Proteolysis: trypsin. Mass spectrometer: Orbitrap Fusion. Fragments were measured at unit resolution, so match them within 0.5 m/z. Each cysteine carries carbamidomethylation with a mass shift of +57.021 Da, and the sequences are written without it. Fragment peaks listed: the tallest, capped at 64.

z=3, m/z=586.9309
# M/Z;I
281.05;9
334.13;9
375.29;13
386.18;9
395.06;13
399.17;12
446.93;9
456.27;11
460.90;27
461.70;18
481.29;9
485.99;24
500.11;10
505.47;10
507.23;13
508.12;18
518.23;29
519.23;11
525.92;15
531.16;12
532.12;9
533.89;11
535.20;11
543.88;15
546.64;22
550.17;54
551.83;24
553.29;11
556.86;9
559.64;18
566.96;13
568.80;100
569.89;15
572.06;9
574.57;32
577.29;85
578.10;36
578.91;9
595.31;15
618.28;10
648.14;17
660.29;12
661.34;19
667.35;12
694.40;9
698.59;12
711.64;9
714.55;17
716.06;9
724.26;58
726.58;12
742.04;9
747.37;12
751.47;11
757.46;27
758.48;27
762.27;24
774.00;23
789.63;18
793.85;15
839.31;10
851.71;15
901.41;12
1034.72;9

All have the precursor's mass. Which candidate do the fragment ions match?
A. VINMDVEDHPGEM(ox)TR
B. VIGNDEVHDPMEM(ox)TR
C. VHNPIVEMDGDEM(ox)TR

Answer: C
The matched b and y ions number 4 for A, 3 for B and 16 for C.

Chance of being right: 0.99
Explained peaks: 334.13 b3-NH3 or y5++, 460.90 b8++, 485.99 y8++, 518.23 b9++, 535.20 y4-NH3, 546.64 b10++, 550.17 y9++, 660.29 b6, 667.35 y5, 724.26 y6, 839.31 y7